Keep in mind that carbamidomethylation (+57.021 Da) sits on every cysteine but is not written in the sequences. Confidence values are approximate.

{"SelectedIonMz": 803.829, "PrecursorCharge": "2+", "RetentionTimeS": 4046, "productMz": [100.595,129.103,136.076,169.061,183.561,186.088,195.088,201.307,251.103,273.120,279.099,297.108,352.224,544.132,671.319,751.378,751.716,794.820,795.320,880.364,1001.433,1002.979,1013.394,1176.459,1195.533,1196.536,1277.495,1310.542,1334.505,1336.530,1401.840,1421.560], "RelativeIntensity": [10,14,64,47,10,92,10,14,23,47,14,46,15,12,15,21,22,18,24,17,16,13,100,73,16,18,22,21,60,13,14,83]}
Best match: GQSGTYGCRVEDYD
Est. probability: 99%
Formula: C65H95N19O27S | Theoretical neutral mass: 1605.6366 Da | Backbone bonds with an ion: 7 of 13 | Protein: Basal cell adhesion molecule (BCAM, P50895) | Residues: 330-343 | Protein's organism: Homo sapiens | Residues whose order the peaks leave open: G1-Q2, G7-E11, Y13-D14
Ion assignments: {"y8": 1013.39, "b2": 186.09, "y12": 1421.56, "y9": 1176.46, "imm Y": 136.08, "b2-NH3": 169.06, "b3": 273.12, "y2": 297.11, "prec-NH3++": 795.32, "y10": 1277.50, "b12": 1310.54, "b11 isotope": 1196.54, "prec-H2O++": 794.82, "b11": 1195.53, "y2-H2O": 279.10}

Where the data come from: This sample is of Homo sapiens origin. The sample: material: FFPE prostate tissue; extract: whole cell protein extract; method: super-SILAC spike-in, SAX fractionation, Q Exactive. The method of fragmentation was HCD.